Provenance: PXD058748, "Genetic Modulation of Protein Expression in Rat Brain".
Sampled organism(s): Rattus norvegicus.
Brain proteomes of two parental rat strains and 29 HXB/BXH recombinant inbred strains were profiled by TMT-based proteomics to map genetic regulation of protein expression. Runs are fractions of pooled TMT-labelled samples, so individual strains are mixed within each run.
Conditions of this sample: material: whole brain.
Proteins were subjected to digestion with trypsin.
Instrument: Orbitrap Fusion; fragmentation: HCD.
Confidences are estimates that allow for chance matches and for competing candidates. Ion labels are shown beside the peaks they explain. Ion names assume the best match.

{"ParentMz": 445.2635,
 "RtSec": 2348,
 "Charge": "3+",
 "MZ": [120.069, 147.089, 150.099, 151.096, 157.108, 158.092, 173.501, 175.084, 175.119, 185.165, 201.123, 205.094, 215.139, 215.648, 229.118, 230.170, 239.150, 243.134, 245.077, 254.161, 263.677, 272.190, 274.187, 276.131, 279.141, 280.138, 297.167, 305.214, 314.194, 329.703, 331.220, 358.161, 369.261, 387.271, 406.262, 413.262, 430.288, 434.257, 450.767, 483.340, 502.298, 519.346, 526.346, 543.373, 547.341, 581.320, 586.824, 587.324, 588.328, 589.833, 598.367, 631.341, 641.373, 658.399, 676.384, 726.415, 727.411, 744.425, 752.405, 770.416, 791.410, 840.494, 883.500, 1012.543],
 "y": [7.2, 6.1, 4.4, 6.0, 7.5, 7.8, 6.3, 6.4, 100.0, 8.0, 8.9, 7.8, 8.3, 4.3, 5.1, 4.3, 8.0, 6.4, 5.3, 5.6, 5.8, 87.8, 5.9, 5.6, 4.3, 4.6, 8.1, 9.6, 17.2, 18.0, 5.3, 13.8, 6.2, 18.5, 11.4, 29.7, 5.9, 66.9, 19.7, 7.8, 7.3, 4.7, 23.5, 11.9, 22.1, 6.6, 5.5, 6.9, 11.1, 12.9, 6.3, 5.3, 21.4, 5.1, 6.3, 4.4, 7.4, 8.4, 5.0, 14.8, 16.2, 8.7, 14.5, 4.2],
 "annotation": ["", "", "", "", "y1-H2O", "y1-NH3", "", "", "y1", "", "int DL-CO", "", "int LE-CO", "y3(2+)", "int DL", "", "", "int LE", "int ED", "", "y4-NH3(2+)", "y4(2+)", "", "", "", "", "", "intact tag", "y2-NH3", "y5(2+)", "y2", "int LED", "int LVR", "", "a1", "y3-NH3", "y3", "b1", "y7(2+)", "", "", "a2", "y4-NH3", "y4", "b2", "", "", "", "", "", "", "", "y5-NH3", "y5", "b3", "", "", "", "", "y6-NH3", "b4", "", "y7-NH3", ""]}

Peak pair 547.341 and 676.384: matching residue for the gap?
For a gap of 129.043, the match is glutamate (E), with residue mass 129.043.

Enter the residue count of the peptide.
Its length is 8 residues.

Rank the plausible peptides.
(+304.21)-ELEDLVRR
Assignment confidence: 99%

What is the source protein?
NAD-dependent protein deacetylase sirtuin-2 (Sirt2, Q5RJQ4), residues 302 to 309.